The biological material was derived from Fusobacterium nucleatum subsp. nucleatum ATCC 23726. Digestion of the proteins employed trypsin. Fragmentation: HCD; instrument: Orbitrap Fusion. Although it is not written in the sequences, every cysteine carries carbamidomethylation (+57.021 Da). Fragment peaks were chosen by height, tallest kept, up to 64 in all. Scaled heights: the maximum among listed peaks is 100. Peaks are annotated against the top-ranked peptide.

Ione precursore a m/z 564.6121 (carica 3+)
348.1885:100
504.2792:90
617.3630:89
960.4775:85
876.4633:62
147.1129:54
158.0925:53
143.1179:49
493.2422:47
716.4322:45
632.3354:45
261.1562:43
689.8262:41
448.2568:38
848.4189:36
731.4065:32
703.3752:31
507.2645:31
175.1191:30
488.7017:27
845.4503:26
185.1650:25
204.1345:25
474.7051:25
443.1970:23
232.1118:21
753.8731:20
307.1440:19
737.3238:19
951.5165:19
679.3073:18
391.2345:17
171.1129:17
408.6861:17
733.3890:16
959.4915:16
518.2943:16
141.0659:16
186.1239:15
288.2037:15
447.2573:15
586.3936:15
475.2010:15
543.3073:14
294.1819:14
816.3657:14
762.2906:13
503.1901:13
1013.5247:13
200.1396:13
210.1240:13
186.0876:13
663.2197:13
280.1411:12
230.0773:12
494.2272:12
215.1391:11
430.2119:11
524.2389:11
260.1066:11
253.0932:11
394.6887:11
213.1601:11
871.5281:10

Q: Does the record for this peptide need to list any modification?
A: Yes; deamidation on N4.

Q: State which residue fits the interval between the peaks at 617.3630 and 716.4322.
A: That is a gap of 99.0692, so it matches valine (V) (residue mass 99.0684).

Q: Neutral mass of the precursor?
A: First m/z − 1.00728, then × 3: 1690.814 Da.

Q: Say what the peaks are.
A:
147.1129 y1 +K
204.1345 y2 +G
261.1562 y3 +G
348.1885 y4 +S
447.2573 y5 +V
504.2792 y6 +G
617.3630 y7 +I
716.4322 y8 +V
876.4633 y9 +C
1013.5247 y10 +H
507.2645 y10^2
689.8262 y13^2 +N(deam)SY
753.8731 y14^2 +K
186.0876 b2 +NA
679.3073 b6
816.3657 b7 +H
408.6861 b7^2
488.7017 b8^2 +C
186.1239 y2-H2O
158.0925 a2
143.1179 internal IG-CO
171.1129 internal IG
185.1650 internal VI-CO
200.1396 internal AK
213.1601 internal VI
232.1118 internal CV-CO
260.1066 internal CV
430.2119 internal CVIG
494.2272 internal KN(deam)SY
503.1901 internal N(deam)SYH

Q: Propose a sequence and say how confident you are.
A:
1) NAKN(deam)SYHCVIGVSGGK (probable, 95%)

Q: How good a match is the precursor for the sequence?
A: Calculated m/z: 564.6105; error: +2.8 ppm.

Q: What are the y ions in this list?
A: y1, y2, y3, y4, y5, y6, y7, y8, y9, y10, y13 and y14.

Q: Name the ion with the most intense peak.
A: What appears at m/z 348.1885 is y4, namely the last 4 residues (SGGK), charge 1+.

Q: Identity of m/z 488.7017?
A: The annotation at m/z 488.7017 is b8^2, which stands for the first 8 residues (NAKNSYHC), charge 2+.